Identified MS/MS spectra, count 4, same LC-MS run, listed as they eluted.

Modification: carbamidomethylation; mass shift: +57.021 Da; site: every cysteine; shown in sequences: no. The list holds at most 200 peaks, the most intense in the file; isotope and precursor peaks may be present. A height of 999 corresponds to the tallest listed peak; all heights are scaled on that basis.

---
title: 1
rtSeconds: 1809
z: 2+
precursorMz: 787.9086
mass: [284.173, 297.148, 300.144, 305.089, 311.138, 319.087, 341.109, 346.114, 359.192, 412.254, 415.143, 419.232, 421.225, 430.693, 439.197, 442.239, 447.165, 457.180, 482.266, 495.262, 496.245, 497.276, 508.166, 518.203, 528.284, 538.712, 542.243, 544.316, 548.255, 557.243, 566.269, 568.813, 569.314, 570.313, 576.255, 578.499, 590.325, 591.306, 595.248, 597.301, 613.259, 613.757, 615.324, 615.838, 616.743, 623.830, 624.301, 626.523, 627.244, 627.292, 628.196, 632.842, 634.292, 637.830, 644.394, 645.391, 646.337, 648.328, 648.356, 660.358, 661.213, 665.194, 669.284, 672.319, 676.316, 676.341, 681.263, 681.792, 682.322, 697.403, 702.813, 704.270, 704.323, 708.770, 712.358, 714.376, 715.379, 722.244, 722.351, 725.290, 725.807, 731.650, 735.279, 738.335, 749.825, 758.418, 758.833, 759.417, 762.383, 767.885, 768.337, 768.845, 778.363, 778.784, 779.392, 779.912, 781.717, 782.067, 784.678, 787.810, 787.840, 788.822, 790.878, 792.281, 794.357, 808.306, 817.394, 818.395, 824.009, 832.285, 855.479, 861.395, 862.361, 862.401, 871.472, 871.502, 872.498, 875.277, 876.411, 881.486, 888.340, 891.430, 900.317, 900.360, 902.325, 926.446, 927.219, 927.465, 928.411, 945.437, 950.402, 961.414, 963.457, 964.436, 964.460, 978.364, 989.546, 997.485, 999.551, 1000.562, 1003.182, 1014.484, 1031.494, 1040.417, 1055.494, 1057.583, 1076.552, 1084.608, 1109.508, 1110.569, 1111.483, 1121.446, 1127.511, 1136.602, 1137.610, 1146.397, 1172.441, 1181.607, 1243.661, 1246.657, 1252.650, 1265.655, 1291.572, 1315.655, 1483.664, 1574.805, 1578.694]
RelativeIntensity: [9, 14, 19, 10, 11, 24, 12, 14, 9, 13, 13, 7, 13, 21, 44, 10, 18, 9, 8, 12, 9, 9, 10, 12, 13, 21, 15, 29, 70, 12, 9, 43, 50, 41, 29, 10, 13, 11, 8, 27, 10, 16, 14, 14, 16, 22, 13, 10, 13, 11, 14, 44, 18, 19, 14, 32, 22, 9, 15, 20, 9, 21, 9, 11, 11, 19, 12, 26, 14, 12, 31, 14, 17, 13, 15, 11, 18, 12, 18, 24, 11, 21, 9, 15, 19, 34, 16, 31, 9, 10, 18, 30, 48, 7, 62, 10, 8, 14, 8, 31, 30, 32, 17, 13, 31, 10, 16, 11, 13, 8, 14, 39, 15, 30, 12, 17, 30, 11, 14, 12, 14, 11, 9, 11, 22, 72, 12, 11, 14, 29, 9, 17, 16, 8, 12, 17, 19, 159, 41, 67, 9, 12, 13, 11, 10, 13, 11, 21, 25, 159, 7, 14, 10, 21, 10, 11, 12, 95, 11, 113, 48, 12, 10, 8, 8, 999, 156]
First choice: FYQHGAIDVQGIAR (0.90)
Peak assignments: 544.316 = y5+, 758.418 = y7+, 871.502 = y8+, 999.551 = y10+, 1136.602 = y11+, 568.813 = y11++, 632.842 = y12++, 714.376 = y13++, 311.138 = b2+, 439.197 = b3+, 576.255 = b4+, 704.323 = b6+, 817.394 = b7+, 1031.494 = b9+, 1246.657 = y12-H2O+, 623.830 = y12-H2O++, 1014.484 = b9-NH3+, 676.316 = a6+, 779.392 = precursor-NH3++, 1574.805 = precursor+, 569.314 = y11++ 13C, 759.417 = y7+ 13C, 818.395 = b7+ 13C, 1137.610 = y11+ 13C

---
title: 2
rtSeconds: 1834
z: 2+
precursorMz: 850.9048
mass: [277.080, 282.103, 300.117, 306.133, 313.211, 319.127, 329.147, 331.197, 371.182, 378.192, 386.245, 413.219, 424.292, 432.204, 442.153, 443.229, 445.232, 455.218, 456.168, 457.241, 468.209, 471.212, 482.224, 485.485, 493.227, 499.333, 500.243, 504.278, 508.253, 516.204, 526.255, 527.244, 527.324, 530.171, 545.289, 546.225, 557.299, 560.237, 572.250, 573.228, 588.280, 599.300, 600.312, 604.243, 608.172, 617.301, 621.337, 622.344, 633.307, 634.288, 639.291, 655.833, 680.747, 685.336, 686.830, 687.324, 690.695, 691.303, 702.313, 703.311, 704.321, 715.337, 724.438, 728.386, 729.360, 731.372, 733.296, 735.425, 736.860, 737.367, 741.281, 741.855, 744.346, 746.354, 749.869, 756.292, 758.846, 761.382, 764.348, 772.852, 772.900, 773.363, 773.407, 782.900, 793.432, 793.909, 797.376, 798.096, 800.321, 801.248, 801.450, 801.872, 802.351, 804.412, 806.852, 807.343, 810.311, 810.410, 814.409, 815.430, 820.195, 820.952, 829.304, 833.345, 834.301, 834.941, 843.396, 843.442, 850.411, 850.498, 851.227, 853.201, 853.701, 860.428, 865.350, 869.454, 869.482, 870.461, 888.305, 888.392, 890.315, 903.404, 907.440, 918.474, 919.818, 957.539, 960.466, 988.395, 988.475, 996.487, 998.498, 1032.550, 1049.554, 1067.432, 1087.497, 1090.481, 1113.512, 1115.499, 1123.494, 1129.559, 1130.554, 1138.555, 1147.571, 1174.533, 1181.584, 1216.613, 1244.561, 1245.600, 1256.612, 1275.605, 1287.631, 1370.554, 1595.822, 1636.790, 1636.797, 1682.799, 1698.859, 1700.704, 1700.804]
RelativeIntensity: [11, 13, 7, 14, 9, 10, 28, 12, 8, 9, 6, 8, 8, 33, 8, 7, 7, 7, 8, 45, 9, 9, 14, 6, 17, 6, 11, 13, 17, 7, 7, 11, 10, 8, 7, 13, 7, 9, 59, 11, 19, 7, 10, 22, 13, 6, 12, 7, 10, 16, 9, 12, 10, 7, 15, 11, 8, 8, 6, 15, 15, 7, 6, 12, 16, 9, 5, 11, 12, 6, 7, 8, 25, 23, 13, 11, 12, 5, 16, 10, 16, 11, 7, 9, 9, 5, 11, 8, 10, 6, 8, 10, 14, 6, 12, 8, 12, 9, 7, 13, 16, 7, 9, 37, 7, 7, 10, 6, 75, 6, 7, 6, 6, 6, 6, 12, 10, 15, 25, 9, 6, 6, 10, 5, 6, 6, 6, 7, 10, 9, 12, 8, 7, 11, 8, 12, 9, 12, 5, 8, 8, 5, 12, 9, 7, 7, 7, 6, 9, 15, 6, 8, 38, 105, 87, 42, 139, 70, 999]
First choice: VGGDKMDEAIISYM(ox)R (0.90)
Peak assignments: 572.250 = y4+, 685.336 = y5+, 869.454 = y7+, 998.498 = y8+, 1113.512 = y9+, 1244.561 = y10+, 686.830 = y11++, 744.346 = y12++, 772.852 = y13++, 329.147 = b4+, 457.241 = b5+, 588.280 = b6+, 703.311 = b7+, 1129.559 = b11+, 508.253 = y4-CH4SO+, 621.337 = y5-CH4SO+, 764.348 = y13-NH3++, 1700.804 = precursor+, 622.344 = y5-CH4SO+ 13C, 1130.554 = b11+ 13C

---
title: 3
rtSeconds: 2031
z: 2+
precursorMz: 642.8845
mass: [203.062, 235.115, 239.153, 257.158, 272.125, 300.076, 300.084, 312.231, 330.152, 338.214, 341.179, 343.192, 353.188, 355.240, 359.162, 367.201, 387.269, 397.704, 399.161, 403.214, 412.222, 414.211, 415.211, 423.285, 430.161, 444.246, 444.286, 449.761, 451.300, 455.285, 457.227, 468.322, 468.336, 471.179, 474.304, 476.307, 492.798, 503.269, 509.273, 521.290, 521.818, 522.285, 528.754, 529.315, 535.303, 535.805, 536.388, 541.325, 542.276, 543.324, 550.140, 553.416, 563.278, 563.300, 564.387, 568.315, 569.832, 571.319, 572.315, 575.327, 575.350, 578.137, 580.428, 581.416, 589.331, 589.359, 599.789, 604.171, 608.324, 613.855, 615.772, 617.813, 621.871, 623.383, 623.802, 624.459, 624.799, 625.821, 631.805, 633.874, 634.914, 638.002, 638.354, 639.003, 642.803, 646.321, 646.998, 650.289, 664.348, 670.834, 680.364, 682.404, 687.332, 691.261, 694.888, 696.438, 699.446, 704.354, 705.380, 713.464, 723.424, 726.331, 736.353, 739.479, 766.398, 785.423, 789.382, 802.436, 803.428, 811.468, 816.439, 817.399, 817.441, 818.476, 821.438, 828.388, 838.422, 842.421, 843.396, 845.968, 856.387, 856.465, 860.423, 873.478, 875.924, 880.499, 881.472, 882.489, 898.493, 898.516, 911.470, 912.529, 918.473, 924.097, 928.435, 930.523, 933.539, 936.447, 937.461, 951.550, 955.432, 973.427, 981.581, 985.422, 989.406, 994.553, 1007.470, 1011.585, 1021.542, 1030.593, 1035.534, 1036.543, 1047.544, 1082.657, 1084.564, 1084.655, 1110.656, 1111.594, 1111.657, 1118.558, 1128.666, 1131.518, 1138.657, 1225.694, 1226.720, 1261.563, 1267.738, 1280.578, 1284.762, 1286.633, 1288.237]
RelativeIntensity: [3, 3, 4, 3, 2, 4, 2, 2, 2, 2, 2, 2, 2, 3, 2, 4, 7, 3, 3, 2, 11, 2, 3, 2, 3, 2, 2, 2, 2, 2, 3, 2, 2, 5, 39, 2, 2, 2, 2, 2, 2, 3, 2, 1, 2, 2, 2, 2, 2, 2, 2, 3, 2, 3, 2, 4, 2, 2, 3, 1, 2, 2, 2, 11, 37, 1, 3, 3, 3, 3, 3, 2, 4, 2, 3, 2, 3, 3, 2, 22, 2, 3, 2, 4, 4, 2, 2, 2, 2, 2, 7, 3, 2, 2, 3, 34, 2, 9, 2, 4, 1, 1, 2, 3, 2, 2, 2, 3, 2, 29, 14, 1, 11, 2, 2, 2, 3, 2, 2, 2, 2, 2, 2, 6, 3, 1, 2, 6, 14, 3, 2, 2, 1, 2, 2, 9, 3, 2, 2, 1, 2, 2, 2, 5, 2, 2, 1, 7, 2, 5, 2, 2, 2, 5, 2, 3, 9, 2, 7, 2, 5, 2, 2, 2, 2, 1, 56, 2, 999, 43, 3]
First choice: RVVLIDDSIVR (0.90)
Peak assignments: 387.269 = y3+, 474.304 = y4+, 589.331 = y5+, 704.354 = y6+, 930.523 = y8+, 1128.666 = y10+, 355.240 = b3+, 468.336 = b4+, 581.416 = b5+, 696.438 = b6+, 811.468 = b7+, 898.493 = b8+, 1011.585 = b9+, 1110.656 = b10+, 257.158 = y2-NH3+, 571.319 = y5-H2O+, 687.332 = y6-NH3+, 239.153 = b2-NH3+, 338.214 = b3-NH3+, 451.300 = b4-NH3+, 564.387 = b5-NH3+, 880.499 = b8-H2O+, 881.472 = b8-NH3+, 994.553 = b9-NH3+, 553.416 = a5+, 1082.657 = a10+, 633.874 = precursor-H2O++, 1284.762 = precursor+, 1111.657 = b10+ 13C

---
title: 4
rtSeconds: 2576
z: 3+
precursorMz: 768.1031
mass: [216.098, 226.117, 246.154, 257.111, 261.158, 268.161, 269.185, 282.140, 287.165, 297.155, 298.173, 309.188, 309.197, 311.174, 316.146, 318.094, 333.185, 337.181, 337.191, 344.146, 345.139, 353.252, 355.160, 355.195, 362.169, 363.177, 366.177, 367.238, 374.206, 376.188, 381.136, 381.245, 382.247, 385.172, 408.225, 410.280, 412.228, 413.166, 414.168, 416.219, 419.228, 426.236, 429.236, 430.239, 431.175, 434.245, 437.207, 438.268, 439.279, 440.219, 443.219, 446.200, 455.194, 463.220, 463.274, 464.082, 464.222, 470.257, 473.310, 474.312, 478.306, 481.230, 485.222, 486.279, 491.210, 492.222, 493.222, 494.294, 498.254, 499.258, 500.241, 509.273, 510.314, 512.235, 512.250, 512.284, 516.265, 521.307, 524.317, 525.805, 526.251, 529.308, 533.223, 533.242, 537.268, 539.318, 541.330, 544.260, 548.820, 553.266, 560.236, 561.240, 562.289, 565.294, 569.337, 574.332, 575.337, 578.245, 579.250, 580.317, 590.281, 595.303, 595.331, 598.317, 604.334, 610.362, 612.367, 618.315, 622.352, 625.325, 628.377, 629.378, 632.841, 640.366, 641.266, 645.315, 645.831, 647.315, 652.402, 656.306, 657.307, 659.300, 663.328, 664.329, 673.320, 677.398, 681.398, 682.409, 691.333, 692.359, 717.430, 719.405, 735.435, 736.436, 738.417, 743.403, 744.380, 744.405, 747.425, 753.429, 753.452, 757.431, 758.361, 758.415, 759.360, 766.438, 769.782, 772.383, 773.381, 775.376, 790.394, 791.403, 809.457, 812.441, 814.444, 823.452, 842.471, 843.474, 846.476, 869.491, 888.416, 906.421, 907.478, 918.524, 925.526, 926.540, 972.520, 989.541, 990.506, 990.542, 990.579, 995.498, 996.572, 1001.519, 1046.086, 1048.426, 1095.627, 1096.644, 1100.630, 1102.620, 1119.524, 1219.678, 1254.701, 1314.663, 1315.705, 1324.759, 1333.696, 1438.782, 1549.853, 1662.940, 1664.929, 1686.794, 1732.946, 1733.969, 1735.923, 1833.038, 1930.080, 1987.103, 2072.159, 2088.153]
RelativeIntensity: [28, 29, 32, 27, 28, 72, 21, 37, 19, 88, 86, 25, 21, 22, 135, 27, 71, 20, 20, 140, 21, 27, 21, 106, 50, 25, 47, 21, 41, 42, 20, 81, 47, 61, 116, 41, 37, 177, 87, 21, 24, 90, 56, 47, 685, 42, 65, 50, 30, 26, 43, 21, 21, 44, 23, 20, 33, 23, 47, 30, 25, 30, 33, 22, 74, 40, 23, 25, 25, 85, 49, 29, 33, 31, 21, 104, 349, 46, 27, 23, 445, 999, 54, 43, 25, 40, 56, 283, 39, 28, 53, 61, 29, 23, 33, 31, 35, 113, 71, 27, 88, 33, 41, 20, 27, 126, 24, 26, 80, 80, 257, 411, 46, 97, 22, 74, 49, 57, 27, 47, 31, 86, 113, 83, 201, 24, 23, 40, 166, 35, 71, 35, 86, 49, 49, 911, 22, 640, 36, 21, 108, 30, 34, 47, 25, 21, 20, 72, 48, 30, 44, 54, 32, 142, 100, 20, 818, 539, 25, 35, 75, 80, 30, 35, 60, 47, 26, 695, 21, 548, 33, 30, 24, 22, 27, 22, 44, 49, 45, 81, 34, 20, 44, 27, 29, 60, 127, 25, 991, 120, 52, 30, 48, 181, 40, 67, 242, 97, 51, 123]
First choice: LTTGPVALPQASAGLLMAHAAALK (0.99)
Peak assignments: 473.310 = y5+, 610.362 = y6+, 681.398 = y7+, 812.441 = y8+, 925.526 = y9+, 463.274 = y9++, 1095.627 = y11+, 1324.759 = y14+, 1549.853 = y16+, 1662.940 = y17+, 1733.969 = y18+, 1833.038 = y19+, 1930.080 = y20+, 1987.103 = y21+, 2088.153 = y22+, 470.257 = b5+, 569.337 = b6+, 640.366 = b7+, 753.452 = b8+, 575.337 = y12-NH3++, 766.438 = y16-H2O++, 823.452 = y17-NH3++, 298.173 = b3-H2O+, 355.195 = b4-H2O+, 622.352 = b7-H2O+, 735.435 = b8-H2O+, 541.330 = a6+, 612.367 = a7+, 216.098 = SAG internal, 297.155 = PQA internal, 474.312 = y5+ 13C, 736.436 = b8-H2O+ 13C
Further peaks fit a co-eluting peptide: SIDDLFVDVPVSAR (2+, m/z 766.90): 246.154 = y2+, 333.185 = y3+, 431.175 = b4+, 529.308 = y5+, 544.260 = b5+, 628.377 = y6+, 691.333 = b6+, 743.403 = y7+, 790.394 = b7+, 842.471 = y8+, 989.541 = y9+, 1102.620 = y10+

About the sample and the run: The sample material stems from Caulobacter vibrioides NA1000. Conditions of this sample: strain: NA1000; material: whole cells. Proteins were digested with trypsin. Source instrument: timsTOF Pro.